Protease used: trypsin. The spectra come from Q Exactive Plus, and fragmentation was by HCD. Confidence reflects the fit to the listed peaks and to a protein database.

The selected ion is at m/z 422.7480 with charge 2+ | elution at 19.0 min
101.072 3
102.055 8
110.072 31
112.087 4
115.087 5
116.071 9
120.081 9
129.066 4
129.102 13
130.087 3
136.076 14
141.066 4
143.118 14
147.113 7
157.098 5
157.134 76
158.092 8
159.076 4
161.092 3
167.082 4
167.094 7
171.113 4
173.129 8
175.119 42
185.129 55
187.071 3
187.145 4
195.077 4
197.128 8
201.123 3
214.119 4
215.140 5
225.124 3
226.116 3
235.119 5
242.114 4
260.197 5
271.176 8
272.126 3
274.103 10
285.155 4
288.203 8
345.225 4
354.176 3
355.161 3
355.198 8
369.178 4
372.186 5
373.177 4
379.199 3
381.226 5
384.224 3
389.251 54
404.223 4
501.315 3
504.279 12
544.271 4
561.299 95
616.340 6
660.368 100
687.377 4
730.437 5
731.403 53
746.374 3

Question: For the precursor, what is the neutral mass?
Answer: By the relation M = (m/z − 1.00728) × 2, M is 843.481 Da.

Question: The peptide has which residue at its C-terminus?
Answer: Arginine, i.e. R.

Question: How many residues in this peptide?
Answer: 8 residues long.

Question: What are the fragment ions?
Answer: 175.119 is y1; 288.203 is y2; 389.251 is y3; 504.279 is y4; 561.299 is y5; 660.368 is y6; 731.403 is y7; 185.129 is b2; 158.092 is y1-17; 271.176 is y2-17; 544.271 is y5-17; 157.134 is a2; 129.102 is int. VG-28; 143.118 is int. AV-28; 157.098 is int. VG; 171.113 is int. AV; 187.145 is int. TI-28; 197.128 is int. TI-18; 215.140 is int. TI; 272.126 is int. VGD; 274.103 is int. GDT; 112.087 is immonium R-17

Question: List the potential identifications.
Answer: {"LAVGDTIR": "confident"}

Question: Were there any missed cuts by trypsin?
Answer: No.

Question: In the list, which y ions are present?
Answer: y1, y2, y3, y4, y5, y6 and y7.